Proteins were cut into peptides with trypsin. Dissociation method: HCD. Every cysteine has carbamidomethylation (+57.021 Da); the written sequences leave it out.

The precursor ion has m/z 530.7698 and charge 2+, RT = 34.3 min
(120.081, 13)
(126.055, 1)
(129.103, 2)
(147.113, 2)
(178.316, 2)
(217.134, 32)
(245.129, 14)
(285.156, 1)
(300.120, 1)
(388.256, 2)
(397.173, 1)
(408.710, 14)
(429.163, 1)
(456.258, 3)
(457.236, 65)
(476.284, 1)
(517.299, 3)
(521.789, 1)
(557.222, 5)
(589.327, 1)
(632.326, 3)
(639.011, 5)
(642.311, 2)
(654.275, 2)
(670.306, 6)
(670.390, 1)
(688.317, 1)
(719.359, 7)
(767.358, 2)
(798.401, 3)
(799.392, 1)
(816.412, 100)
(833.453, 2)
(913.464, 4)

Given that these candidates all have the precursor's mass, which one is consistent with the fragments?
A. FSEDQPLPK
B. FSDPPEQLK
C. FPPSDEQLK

Candidate C, FPPSDEQLK.

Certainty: 0.99
Matched peaks: 147.11 is y1+, 388.26 is y3+, 517.30 is y4+, 632.33 is y5+, 719.36 is y6+, 816.41 is y7+, 408.71 is y7++, 913.46 is y8+, 457.24 is y8++, 245.13 is b2+, 129.10 is y1-H2O+, 798.40 is y7-H2O+, 799.39 is y7-NH3+, 217.13 is a2+, 300.12 is int. PSD, 397.17 is int. PPSD, 429.16 is int. PSDE, 557.22 is int. PSDEQ, 654.28 is int. PPSDEQ, 670.31 is int. PSDEQL, 120.08 is F immonium